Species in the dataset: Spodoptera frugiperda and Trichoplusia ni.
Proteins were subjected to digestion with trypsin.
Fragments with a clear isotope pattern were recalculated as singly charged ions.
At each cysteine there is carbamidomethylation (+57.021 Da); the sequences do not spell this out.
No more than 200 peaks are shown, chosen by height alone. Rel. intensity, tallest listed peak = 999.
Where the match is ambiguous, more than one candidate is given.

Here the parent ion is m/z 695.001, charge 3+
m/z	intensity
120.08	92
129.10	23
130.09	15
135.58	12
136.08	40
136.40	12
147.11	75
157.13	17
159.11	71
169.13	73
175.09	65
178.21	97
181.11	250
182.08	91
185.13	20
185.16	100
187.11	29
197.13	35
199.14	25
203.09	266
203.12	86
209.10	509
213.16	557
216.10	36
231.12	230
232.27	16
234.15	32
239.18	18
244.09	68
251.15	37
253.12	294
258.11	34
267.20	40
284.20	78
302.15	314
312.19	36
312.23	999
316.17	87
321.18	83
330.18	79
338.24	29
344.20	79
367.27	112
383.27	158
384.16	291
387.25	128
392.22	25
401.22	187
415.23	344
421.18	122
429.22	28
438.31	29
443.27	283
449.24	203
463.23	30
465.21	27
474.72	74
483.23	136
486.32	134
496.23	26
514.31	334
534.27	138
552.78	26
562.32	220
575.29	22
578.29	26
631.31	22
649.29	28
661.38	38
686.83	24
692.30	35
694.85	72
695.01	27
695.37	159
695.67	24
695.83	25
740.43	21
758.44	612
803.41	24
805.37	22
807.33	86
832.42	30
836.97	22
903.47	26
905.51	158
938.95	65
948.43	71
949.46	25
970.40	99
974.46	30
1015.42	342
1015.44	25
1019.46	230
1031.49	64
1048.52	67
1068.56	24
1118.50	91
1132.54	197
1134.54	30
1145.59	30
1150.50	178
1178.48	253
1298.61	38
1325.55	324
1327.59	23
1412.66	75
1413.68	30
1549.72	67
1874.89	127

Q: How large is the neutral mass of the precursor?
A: 2081.981 Da; that is (m/z − 1.00728) times 3.

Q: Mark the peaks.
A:
120.08  F immonium
129.10  y1-H2O
130.09  y1-NH3
136.08  Y immonium
147.11  y1
181.11  a2
209.10  b2
216.10  internal-GAS
234.15  y2
321.18  y3
344.20  internal-FPV
392.22  y4
421.18  b4
449.24  y5
463.23  internal-PDIH
534.27  b5
562.32  y6
661.38  y7
692.30  internal-PDIHND
740.43  y8-H2O
758.44  y8
905.51  y9
1015.42  b9
1068.56  y10
1150.50  a10
1178.48  b10
1298.61  y12
1325.55  b11
1412.66  y13
1549.72  y14
1874.89  y17

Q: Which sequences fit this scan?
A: HAPDIHNDDYFPVLGASSK
P(correct): 99%

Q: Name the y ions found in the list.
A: y1, y2, y3, y4, y5, y6, y7, y8, y9, y10, y12, y13, y14 and y17.

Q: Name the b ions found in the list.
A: b2, b4, b5, b9, b10 and b11.

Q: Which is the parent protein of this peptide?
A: Protein CDV3 homolog (LOC113504094, A0A7E5WMP0, Trichoplusia ni), residues 158 to 176.